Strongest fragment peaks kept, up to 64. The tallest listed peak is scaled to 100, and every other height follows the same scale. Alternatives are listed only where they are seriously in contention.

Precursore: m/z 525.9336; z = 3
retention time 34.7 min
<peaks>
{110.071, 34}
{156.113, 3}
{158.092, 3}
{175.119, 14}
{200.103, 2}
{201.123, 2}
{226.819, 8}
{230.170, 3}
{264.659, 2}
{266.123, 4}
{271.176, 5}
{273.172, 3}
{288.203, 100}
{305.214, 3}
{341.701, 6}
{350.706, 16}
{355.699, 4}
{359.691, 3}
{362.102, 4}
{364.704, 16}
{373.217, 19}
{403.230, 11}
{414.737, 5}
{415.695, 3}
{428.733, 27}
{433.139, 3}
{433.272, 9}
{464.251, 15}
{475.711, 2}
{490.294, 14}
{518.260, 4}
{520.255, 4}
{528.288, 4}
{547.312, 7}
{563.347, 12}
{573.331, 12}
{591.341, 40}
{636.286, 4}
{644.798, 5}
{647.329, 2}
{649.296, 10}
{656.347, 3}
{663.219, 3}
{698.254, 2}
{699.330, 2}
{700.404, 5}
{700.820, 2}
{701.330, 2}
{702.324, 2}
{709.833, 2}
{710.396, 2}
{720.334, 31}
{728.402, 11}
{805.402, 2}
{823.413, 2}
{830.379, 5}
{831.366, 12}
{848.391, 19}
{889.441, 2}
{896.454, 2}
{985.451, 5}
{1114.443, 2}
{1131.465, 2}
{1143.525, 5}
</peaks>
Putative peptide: [TMTpro]-QGTHQAMDDIR
Confidence: confident
Modifications: a TMTpro tag on the N-terminus
Molecular formula: C58[13C]7H107N19[15N]2O22S
Calculated mass: 1574.7796 Da
Share of listed intensity explained: 80%
Peak identities: H immonium (110.07); y1-NH3+ (158.09); y1+ (175.12); internal QA (200.10); internal HQ (266.12); y2-NH3+ (271.18); y2+ (288.20); cleaved tag (305.21); b4-H2O++ (355.70); internal MDD (362.10); b4++ (364.70); y3+ (403.23); y7-H2O++ (415.70); b5++ (428.73); internal AMDD (433.14); b1+ (433.27); b6++ (464.25); b2+ (490.29); y4+ (518.26); precursor-NH3+++ (520.26); a3+ (563.35); b3-H2O+ (573.33); b3+ (591.34); b9-NH3++ (636.29); b9++ (644.80); y5+ (649.30); a4+ (700.40); y6-H2O+ (702.32); b4-H2O+ (710.40); y6+ (720.33); b4+ (728.40); y7-H2O+ (830.38); y7-NH3+ (831.37); y7+ (848.39); y8+ (985.45); y10+ (1143.53)

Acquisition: Proteins were subjected to digestion with trypsin. Instrument used: Orbitrap Fusion Lumos.